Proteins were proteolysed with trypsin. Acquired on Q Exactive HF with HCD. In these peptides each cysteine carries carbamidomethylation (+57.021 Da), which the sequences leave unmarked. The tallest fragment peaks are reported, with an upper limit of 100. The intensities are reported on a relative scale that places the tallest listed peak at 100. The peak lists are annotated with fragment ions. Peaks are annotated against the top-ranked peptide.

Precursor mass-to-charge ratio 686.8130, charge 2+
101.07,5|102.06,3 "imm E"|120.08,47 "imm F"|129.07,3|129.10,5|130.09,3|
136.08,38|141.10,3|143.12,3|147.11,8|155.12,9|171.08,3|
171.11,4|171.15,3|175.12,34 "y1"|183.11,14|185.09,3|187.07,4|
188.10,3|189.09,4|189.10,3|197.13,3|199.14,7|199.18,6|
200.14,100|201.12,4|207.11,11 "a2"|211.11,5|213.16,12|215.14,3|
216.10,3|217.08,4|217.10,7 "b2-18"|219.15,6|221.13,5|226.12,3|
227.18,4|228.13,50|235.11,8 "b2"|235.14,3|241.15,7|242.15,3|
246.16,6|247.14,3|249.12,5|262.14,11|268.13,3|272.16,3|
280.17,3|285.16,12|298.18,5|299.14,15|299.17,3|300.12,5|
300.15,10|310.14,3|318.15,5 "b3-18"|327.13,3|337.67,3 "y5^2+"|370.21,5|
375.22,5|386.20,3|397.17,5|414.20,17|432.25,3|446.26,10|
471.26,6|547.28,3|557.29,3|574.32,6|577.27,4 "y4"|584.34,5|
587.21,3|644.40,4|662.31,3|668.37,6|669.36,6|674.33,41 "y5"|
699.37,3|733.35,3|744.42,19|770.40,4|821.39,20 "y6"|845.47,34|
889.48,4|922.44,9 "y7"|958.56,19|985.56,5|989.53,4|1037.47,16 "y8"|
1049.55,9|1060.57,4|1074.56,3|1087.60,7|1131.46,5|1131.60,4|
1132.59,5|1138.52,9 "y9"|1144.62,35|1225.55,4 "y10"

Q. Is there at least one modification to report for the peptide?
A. Yes, it has deamidation on N4.

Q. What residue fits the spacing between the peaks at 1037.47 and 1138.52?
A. Peak-to-peak difference 101.05; matches threonine (T), residue mass 101.05.

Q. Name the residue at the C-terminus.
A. That is arginine (R).

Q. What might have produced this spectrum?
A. FSTN[Deamidated]TFPSWER
Confidence: 99%

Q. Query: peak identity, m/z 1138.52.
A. m/z 1138.52 is labelled y9, which refers to the last 9 residues (TNTFPSWER), charge 1+.